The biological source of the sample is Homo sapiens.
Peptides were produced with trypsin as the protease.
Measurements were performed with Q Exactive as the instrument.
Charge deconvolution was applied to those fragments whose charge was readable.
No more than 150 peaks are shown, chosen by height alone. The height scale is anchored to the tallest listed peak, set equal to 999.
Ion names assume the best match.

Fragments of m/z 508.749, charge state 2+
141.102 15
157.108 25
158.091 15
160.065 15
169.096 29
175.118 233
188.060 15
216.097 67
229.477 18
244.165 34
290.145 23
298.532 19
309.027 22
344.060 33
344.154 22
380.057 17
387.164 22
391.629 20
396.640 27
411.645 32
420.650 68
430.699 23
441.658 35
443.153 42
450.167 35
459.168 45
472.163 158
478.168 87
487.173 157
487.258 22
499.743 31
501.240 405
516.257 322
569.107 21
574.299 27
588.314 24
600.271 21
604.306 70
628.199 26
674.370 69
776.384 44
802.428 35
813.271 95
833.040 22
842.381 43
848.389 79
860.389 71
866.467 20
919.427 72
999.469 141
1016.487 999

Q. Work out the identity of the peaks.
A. 157.108 [y1-H2O], 158.091 [y1-NH3], 175.118 [y1], 290.145 [y2], 387.164 [y3-NH3], 430.699 [y7²⁺], 499.743 [prec-H2O²⁺], 501.240 [y4], 516.257 [b4], 842.381 [b7], 860.389 [y7], 1016.487 [prec]

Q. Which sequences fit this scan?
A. RPFDPNDR (fairly high)

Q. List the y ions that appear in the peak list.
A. y1, y2, y4 and y7.

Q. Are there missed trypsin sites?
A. None present.

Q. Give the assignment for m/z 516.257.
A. The peak at m/z 516.257 comes from b4, that is, the first 4 residues (RPFD), charge 1+.

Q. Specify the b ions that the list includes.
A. b4 and b7.